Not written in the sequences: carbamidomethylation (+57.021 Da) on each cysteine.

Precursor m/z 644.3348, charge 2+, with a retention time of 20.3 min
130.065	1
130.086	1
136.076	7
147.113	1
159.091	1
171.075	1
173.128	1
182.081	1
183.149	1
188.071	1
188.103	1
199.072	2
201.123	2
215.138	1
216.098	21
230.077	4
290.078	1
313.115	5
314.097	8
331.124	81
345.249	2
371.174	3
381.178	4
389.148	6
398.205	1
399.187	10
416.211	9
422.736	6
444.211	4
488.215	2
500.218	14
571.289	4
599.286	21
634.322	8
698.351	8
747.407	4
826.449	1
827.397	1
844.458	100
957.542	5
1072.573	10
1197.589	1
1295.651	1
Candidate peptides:
- TNDIPICEVVK [99%]
PTMs: only the fixed ones
Molecular formula: C55H94N14O19S
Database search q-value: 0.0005
Measured neutral mass: 1286.655 Da
Order not fixed by the main ion series: T1-N2, C7-E8
Peak labels:
  130.09 y1-17
  147.11 y1
  188.10 a2
  199.07 b2-17
  216.10 b2
  230.08 ND internal
  290.08 CE internal
  313.12 b3-18
  314.10 b3-17
  331.12 b3
  345.25 y3
  371.17 PIC internal
  389.15 CEV internal
  416.21 a4
  422.74 y7^2
  444.21 b4
  488.22 CEVV internal
  500.22 PICE internal
  599.29 PICEV internal
  634.32 y5
  698.35 PICEVV internal
  747.41 y6
  826.45 y7-18
  844.46 y7
  957.54 y8
  1072.57 y9

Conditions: Enzyme used for proteolysis: chymotrypsin. The spectra come from Q Exactive, and fragmentation was by HCD.